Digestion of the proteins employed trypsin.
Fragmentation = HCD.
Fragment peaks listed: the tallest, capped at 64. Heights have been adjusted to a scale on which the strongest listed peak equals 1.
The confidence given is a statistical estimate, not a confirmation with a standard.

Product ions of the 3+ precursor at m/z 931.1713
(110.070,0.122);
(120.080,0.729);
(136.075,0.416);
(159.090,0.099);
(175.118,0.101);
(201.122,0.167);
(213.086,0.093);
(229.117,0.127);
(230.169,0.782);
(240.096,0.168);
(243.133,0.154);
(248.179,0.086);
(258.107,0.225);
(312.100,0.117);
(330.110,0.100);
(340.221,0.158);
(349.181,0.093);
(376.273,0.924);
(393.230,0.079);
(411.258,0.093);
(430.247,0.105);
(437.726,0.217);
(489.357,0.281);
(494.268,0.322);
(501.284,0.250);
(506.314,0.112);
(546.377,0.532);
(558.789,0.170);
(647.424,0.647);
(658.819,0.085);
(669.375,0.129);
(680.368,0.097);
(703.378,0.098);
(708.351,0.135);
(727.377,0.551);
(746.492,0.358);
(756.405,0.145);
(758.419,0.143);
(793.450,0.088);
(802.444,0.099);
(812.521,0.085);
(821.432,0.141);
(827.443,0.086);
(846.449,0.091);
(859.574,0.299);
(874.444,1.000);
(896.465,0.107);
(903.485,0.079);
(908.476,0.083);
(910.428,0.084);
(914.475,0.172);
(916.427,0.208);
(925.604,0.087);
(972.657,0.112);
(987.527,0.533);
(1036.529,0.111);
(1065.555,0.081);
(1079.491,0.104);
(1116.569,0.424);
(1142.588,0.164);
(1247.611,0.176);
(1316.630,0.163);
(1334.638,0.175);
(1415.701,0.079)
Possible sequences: {"[TMT6plex]-AEAPEFIEMSVEQEILVTGIK[TMT6plex]": "high"}
Mods: a TMT 6/10/11-plex tag on the N-terminus and a TMT 6/10/11-plex tag on K21
Molecular formula: C120[13C]8H209N25[15N]2O39S
Error: -7.5 ppm
Bond coverage: 15 of 20
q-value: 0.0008
Neutral mass: 2790.492 Da
Order taken from the database: A1-E2, P4-E5, V11-E14
Peak annotations: imm. F at 120.080 | internal-VT at 201.122 | internal-VE at 229.117 | intact tag at 230.169 | internal-EQ-H2O at 240.096 | internal-IE at 243.133 | internal-EQ at 258.107 | y1 at 376.273 | b2 at 430.247 | y2 at 489.357 | b3 at 501.284 | y3 at 546.377 | y4 at 647.424 | b5 at 727.377 | y5 at 746.492 | a6 at 846.449 | y6 at 859.574 | b6 at 874.444 | y7 at 972.657 | b7 at 987.527 | b8 at 1116.569 | b9 at 1247.611 | b10-H2O at 1316.630 | b10 at 1334.638 | b11-H2O at 1415.701